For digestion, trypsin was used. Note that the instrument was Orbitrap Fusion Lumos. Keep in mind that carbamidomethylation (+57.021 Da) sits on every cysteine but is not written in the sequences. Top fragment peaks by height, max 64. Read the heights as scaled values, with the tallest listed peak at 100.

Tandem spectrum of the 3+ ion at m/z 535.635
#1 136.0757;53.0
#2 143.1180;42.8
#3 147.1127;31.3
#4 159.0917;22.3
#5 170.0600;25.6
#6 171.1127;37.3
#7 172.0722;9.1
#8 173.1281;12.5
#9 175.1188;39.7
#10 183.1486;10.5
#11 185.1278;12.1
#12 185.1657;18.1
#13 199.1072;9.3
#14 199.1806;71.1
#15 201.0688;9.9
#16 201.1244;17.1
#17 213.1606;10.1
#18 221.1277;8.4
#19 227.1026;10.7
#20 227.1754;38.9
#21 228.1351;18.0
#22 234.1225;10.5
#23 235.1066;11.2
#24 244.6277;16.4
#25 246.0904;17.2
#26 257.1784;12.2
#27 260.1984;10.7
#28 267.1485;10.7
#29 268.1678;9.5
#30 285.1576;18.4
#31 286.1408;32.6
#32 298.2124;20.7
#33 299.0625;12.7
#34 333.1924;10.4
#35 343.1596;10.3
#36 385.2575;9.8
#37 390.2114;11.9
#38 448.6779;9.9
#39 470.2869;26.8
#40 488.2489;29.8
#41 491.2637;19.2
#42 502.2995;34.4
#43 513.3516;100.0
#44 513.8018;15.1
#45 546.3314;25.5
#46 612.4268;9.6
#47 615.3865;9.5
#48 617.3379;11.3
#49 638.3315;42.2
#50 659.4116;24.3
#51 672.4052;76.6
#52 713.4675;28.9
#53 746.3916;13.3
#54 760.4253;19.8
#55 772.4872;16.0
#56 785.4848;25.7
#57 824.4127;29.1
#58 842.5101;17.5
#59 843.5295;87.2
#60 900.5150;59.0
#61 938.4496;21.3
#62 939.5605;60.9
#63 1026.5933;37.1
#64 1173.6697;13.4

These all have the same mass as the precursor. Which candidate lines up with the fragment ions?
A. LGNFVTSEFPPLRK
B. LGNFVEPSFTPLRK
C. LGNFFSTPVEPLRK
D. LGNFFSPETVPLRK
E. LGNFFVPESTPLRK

Answer: D, LGNFFSPETVPLRK. How many b and y ions does each candidate match? 7 for A, 7 for B, 11 for C, 14 for D and 9 for E.

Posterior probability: 0.99
Identified fragments:
mz,ion
147.1127,y(1)
513.3516,y(4)
257.1784,y(4)++
612.4268,y(5)
713.4675,y(6)
842.5101,y(7)
939.5605,y(8)
470.2869,y(8)++
1026.5933,y(9)
513.8018,y(9)++
1173.6697,y(10)
746.3916,y(13)++
171.1127,b(2)
285.1576,b(3)
267.1485,b(3)-H2O
143.1180,a(2)